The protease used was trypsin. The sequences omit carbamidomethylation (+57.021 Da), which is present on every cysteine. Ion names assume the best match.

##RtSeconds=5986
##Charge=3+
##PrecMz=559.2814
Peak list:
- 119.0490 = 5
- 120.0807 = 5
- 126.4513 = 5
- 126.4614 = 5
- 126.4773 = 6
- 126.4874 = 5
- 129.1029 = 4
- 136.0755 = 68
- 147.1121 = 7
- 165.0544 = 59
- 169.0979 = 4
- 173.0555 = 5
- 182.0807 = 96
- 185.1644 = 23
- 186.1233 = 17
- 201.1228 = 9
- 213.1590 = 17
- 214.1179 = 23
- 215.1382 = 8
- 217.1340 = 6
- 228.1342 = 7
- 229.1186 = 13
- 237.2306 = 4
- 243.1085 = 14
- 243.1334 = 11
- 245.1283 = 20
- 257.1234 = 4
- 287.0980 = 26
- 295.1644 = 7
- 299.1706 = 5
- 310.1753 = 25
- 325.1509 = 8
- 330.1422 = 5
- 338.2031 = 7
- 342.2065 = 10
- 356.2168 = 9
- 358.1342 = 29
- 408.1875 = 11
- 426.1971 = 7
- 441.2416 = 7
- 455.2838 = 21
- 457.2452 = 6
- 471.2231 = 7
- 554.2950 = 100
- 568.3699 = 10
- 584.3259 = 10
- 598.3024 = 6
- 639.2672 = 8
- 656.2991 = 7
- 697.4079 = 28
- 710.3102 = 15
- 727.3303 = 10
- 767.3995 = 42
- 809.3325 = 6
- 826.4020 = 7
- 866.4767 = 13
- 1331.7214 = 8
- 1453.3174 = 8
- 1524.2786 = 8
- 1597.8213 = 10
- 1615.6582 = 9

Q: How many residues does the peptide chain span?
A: 16 amino acid residues.

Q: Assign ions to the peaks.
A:
182.0807 → y1 +Y
295.1644 → y2 +L
173.0555 → b2 +DG
287.0980 → b3 +N
358.1342 → b4 +A
471.2231 → b5 +I
656.2991 → b7 +NA
727.3303 → b8 +A
826.4020 → b9 +V
639.2672 → b7-NH3
710.3102 → b8-NH3
330.1422 → a4
243.1085 → int(GNA)
257.1234 → int(NAA)
299.1706 → int(NAI)
441.2416 → int(VQNV)
136.0755 → imm(Y)

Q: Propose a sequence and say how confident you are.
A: DGNAINAAVQNVVDLY (0.99)